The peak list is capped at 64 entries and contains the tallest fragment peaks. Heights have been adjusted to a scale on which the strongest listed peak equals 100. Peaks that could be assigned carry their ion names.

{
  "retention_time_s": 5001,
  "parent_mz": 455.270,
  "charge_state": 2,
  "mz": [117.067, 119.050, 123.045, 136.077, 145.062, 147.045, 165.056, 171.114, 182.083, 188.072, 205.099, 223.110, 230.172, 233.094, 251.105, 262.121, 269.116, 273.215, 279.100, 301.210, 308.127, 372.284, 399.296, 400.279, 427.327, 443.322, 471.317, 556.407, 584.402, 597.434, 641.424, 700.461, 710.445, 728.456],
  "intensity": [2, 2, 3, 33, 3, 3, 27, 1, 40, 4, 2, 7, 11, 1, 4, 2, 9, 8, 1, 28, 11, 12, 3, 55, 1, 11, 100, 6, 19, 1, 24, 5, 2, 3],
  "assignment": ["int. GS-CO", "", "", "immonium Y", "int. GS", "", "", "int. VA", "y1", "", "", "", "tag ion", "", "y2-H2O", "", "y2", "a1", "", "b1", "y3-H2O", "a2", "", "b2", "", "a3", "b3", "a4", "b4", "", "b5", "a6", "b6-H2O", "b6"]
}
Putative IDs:
1. (+229.16)-AVALGSY (65%)
2. (+229.16)-AVALSGY (10%)
3. other (25%)
These differ by one swap of neighbours.

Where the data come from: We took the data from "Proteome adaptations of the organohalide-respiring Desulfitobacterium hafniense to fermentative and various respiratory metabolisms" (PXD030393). The sample analysed here came from Desulfitobacterium hafniense DCB-2. Recorded for this sample: strain: DCB-2; material: cells; extract: OFF-Gel peptide fraction; fraction: 04. Protease used: trypsin. Instrument and fragmentation method: Orbitrap Fusion Lumos, HCD.